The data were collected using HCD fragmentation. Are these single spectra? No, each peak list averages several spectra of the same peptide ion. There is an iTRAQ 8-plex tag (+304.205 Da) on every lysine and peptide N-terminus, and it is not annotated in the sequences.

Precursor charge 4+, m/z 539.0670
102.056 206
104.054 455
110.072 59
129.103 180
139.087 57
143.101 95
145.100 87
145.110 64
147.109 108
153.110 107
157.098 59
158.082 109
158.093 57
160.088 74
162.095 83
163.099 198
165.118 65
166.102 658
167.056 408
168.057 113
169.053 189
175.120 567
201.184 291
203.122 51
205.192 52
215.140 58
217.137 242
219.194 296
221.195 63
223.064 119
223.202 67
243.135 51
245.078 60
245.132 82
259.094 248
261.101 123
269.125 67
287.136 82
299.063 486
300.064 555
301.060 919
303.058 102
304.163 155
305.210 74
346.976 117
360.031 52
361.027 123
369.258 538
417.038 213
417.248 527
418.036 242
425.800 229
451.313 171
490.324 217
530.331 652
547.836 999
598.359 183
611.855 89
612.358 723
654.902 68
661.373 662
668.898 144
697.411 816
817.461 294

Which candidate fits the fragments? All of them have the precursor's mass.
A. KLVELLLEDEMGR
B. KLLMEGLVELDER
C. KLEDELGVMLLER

Answer: C
Matched fragment ions of the b and y series: 3 for A, 5 for B and 13 for C.

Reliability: almost certain
Peak identities:
  102.056 imm E
  104.054 imm M
  129.103 int. GV-CO
  157.098 int. GV
  158.093 y1-NH3
  175.120 y1
  215.140 int. LE-CO
  217.137 int. ML-CO
  243.135 int. LE
  245.078 int. ED
  245.132 int. ML
  287.136 y2-NH3
  304.163 y2
  305.210 cleaved tag
  369.258 b1²⁺
  417.248 y3
  425.800 b2²⁺
  490.324 b3²⁺
  530.331 y4
  547.836 b4²⁺
  612.358 b5²⁺
  661.373 y5
  668.898 b6²⁺
  697.411 b7²⁺
  817.461 y7